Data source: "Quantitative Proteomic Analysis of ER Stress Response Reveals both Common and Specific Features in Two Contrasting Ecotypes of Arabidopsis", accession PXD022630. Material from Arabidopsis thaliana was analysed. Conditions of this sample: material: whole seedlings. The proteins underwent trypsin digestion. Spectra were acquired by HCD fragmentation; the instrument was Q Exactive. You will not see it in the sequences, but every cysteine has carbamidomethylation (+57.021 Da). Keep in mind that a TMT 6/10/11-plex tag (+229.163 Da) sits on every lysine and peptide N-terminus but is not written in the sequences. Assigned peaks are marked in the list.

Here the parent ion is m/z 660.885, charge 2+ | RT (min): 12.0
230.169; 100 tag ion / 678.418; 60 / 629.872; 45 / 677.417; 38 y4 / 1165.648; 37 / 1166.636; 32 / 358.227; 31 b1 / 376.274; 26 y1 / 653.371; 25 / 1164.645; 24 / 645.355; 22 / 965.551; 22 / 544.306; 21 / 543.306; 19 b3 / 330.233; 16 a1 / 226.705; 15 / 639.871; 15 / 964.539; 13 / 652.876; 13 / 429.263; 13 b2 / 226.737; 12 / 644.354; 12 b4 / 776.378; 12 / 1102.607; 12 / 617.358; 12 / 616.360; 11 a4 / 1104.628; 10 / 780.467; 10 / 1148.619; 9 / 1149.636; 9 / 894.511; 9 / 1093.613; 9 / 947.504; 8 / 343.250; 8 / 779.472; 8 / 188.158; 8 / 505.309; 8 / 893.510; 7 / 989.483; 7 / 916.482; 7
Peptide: QANTPGFK (very strong, 99%)
PTMs: only the fixed ones
Molecular formula: C54[13C]8H99N13[15N]2O16
Bond coverage: 5 of 7
Stretches of unproven order: P5-F7